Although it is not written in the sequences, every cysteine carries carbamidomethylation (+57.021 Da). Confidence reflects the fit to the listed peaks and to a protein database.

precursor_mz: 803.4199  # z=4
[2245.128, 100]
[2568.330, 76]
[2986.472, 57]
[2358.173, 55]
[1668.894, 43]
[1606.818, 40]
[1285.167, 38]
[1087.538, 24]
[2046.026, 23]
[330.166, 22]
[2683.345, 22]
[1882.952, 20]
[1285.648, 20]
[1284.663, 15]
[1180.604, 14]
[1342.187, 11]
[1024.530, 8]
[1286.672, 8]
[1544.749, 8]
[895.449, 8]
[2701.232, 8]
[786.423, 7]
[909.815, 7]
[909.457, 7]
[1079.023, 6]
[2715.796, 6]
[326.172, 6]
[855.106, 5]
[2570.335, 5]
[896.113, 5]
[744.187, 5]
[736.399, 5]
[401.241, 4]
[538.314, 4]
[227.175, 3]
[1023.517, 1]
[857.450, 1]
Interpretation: TIDVVDPLLAQYQAIHQQYQTPEERVR
Conf.: 90%
Monoisotopic mass: 3209.6469 Da; Error: +1.1 ppm; Share of listed intensity explained: 60%; Cleavages seen: 8 of 26; Observed mass: 3209.650 Da
Peaks accounted for: 227.18 internal LL, 326.17 internal DPL, 330.17 b3, 1023.52 y16^2, 1079.02 y17-NH3^2, 1087.54 y17^2, 1284.66 y21^2, 1285.17 y21^2 M+1, 1342.19 y22^2, 1882.95 y15, 2046.03 y16, 2245.13 y18, 2358.17 y19, 2568.33 y21, 2683.35 y22

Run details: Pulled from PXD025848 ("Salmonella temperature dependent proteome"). organism=Salmonella enterica subsp. enterica serovar Typhimurium str. 14028S. Cleavage enzyme: trypsin. The peptides were measured on Q Exactive.